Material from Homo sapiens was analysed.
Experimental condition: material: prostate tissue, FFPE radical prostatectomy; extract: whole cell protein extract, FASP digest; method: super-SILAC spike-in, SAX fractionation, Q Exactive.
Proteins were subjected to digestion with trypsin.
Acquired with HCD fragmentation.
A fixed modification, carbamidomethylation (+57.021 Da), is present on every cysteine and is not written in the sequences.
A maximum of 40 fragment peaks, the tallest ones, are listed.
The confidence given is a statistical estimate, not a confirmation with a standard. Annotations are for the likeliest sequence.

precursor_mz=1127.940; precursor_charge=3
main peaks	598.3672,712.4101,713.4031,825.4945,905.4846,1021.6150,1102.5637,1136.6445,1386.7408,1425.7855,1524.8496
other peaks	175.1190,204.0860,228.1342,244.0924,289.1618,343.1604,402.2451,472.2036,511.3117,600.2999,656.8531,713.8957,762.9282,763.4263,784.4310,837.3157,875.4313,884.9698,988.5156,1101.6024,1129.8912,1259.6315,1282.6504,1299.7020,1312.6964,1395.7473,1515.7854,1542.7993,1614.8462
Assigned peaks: 175.1190 [y1], 228.1342 [b2], 244.0924 [internal QD], 289.1618 [y2], 343.1604 [internal VQD], 402.2451 [y3], 472.2036 [internal QDVE], 511.3117 [y9(2+)], 598.3672 [y5], 656.8531 [b12(2+)], 712.4101 [y6], 713.4031 [b13(2+)], 762.9282 [b14(2+)], 763.4263 [b14(2+) 13C], 784.4310 [b7], 825.4945 [y7], 988.5156 [b9], 1021.6150 [y9], 1102.5637 [b10], 1136.6445 [y10], 1299.7020 [y11], 1312.6964 [b12], 1386.7408 [y12], 1425.7855 [b13], 1515.7854 [y13], 1524.8496 [b14], 1614.8462 [y14]
Interpretation: NLESALRFGNPLLVQDVESYDPVLNPVLNR (confidence 99%)
Molecular formula: C151H241N41O47
Theoretical neutral mass: 3380.7729 Da
Intensity explained: 82%
Bonds covered: 19 of 29
From protein: Cytoplasmic dynein 1 heavy chain 1 (DYNC1H1, Q14204)
Position in protein: 3622-3651
Taxon: Homo sapiens
Order taken from the database: N1-L2, E3-R7, F8-G9, P11-L12, Q15-D16, P22-V23, P26-V27